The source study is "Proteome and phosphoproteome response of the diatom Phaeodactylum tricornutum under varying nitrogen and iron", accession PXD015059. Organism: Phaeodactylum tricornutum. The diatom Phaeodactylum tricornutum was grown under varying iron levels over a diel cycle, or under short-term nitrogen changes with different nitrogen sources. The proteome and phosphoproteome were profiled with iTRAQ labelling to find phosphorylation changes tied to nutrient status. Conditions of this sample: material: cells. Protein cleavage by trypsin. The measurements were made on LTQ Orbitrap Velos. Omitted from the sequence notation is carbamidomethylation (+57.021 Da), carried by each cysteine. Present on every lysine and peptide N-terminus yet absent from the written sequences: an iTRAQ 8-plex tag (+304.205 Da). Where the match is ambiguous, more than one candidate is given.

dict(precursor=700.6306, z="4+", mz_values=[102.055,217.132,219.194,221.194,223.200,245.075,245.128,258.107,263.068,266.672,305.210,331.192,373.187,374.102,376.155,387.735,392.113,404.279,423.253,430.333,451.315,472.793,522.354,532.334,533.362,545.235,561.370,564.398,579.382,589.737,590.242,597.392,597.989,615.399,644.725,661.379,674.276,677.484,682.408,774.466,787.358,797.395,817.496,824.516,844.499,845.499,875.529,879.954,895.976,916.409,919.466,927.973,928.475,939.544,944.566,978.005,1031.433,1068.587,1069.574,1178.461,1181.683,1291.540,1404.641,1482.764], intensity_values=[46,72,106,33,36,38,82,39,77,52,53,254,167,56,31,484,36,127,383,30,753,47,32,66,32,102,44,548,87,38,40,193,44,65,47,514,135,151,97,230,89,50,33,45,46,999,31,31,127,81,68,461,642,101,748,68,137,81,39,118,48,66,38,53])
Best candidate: VQELAVPFQGDELEDM[Oxidation]LLK with an M+1 precursor
Certainty: 85%
PTMs: oxidation on M16
Formula: C111[13C]14H204N28[15N]2O39S
Bonds covered: 14 of 18
From protein: T-complex protein 1 subunit eta (PHATRDRAFT_37131, B7G279)
Neutral mass: 2798.493 Da (M+1 peak)
Order not fixed by the main ion series: P7-Q9, G10-E12
Peak assignments: 451.315 is y1 +K | 564.398 is y2 +L | 677.484 is y3 +L | 824.516 is y4 +M[Oxidation] | 939.544 is y5 +D | 1068.587 is y6 +E | 1181.683 is y7 +L | 1482.764 is y10 +GDE | 927.973 is y13^2+ +PFQ | 1069.574 is y16^2+ +LAV | 404.279 is b1 +V | 532.334 is b2 +Q | 661.379 is b3 +E | 774.466 is b4 +L | 845.499 is b5 +A | 944.566 is b6 +V | 797.395 is y11-NH3^2+ | 895.976 is y13-CH4SO^2+ | 919.466 is y13-NH3^2+ | 217.132 is int PF-CO | 245.075 is int DE | 245.128 is int PF | 258.107 is int QE | 263.068 is int DM[Oxidation] | 373.187 is int PFQ | 374.102 is int EDM[Oxidation]-H2O | 376.155 is int DM[Oxidation]L | 392.113 is int EDM[Oxidation] | 545.235 is int PFQGD | 674.276 is int PFQGDE | 102.055 is imm(E) | 305.210 is whole tag | 928.475 is y13^2+ isotope